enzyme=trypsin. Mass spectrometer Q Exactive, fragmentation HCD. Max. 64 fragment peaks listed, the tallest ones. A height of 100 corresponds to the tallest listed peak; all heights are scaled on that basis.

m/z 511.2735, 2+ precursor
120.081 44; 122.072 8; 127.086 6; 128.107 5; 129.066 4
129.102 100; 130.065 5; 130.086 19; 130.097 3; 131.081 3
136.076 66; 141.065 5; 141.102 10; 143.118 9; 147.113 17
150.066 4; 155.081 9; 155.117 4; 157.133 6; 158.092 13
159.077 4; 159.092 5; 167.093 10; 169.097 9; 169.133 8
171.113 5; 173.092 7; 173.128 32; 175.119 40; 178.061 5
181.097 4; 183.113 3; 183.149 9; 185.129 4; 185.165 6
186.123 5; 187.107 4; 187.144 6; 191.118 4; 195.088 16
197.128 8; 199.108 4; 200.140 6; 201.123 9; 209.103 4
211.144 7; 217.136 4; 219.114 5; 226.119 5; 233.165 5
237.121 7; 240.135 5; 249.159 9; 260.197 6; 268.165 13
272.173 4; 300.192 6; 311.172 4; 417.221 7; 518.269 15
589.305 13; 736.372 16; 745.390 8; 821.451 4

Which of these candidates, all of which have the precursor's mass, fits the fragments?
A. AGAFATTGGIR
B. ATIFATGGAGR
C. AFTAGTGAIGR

Option B: ATIFATGGAGR. Compare the matched b and y ions: 2 for A, 6 for B and 2 for C.

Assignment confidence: 99%
Assigned peaks:
Imm-F: 120.081
b(2)-H2O: 155.081
y(1)-NH3: 158.092
b(2): 173.092
y(1): 175.119
b(3)-H2O: 268.165
y(5): 417.221
y(6): 518.269
y(7): 589.305
y(8): 736.372